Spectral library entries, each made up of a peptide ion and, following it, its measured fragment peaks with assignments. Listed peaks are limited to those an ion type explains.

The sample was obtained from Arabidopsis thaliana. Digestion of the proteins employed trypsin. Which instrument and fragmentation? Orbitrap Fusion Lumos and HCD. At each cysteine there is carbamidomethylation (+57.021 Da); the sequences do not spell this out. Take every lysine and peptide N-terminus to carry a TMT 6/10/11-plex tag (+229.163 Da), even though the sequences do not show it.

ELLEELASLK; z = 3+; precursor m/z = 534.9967
157.133|1 (internal LA-CO); 159.076|2 (internal AS); 173.128|5 (internal SL-CO)
185.128|1 (internal LA); 201.123|1 (internal SL); 215.139|1 (internal LE-CO)
230.170|5 (tag ion); 241.082|3 (internal EE-H2O); 243.134|2 (internal LE)
245.184|2 (y2²⁺); 259.092|5 (internal EE); 315.213|2 (y4-H2O²⁺)
359.213|4 (b1); 376.276|53 (y1); 444.302|1 (a2)
472.297|14 (b2); 489.360|25 (y2); 557.385|1 (a3)
558.383|3 (y3-H2O); 576.392|55 (y3); 585.382|27 (b3)
629.419|7 (y4-H2O); 647.430|32 (y4); 686.429|3 (a4)
714.424|39 (b4); 742.502|1 (y5-H2O); 760.513|4 (y5)
815.472|9 (a5); 825.456|2 (b5-H2O); 843.467|100 (b5)
928.556|2 (a6); 938.540|1 (b6-H2O); 956.551|11 (b6)
1027.588|3 (b7); 1096.609|6 (b8-H2O); 1114.622|1 (b8)
Probability correct: 99%

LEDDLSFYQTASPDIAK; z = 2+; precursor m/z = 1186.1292
120.081|2 (Imm-F); 136.076|6 (Imm-Y); 185.092|2 (internal SP)
213.087|6 (internal PD); 230.114|2 (internal QT); 230.170|73 (tag ion)
292.130|5 (internal YQ); 315.260|18 (a1); 326.172|2 (internal PDI)
343.255|22 (b1); 360.105|2 (internal EDD); 376.277|54 (y1)
430.291|2 (y2-NH3); 444.304|6 (a2); 447.314|43 (y2)
472.298|22 (b2); 560.398|54 (y3); 587.325|49 (b3)
675.425|7 (y4); 684.341|5 (b4-H2O); 702.351|100 (b4)
772.477|80 (y5); 787.440|5 (a5); 815.436|35 (b5)
859.509|37 (y6); 874.472|11 (a6); 884.457|20 (b6-H2O)
902.467|41 (b6); 912.531|3 (y7-H2O); 930.547|26 (y7)
1013.584|2 (y8-H2O); 1014.591|3 (y8-H2O M+1); 1021.539|17 (a7)
1031.595|20 (y8); 1049.535|38 (b7); 1142.627|8 (y9-NH3)
1159.649|11 (y9); 1177.114|8 (parent-H2O²⁺); 1212.597|31 (b8)
1312.657|5 (a9); 1322.710|10 (y10); 1340.655|29 (b9)
1423.694|4 (b10-H2O); 1441.698|9 (b10); 1469.772|7 (y11)
1494.725|7 (b11-H2O); 1512.742|10 (b11); 1556.803|7 (y12)
1571.772|3 (a12); 1581.751|4 (b12-H2O); 1599.768|11 (b12)
1669.899|4 (y13); 1784.938|3 (y14); 1811.860|6 (b14)
Probability correct: 99%

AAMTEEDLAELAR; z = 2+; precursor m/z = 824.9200
175.119|31 (y1); 230.171|100 (tag ion); 273.213|13 (a1)
301.208|27 (b1); 314.171|6 (internal LAE); 359.241|18 (y3)
372.245|22 (b2); 503.286|17 (b3); 604.333|7 (b4)
672.406|48 (y6); 733.377|13 (b5); 787.434|11 (y7)
815.914|10 (parent-H2O²⁺); 862.421|7 (b6); 916.475|9 (y8)
977.447|60 (b7); 1090.529|11 (b8); 1146.568|15 (y10)
1161.569|11 (b9); 1277.605|16 (y11); 1290.611|19 (b10)
1348.643|16 (y12)
Probability correct: 90%

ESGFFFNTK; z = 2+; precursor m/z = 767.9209
120.081|10 (Imm-F); 230.170|100 (tag ion); 331.218|16 (a1)
359.213|35 (b1); 376.276|57 (y1); 418.250|4 (a2)
446.247|10 (b2); 477.324|21 (y2); 503.267|14 (b3)
591.367|22 (y3); 622.341|17 (a4); 650.335|24 (b4)
738.435|22 (y4); 758.916|13 (parent-H2O²⁺); 759.409|23 (parent-NH3²⁺)
797.403|38 (b5); 885.503|16 (y5); 916.474|7 (a6)
944.469|18 (b6); 1058.510|16 (b7); 1089.587|8 (y7)
1159.571|13 (b8); 1176.622|25 (y8)
Probability correct: 99%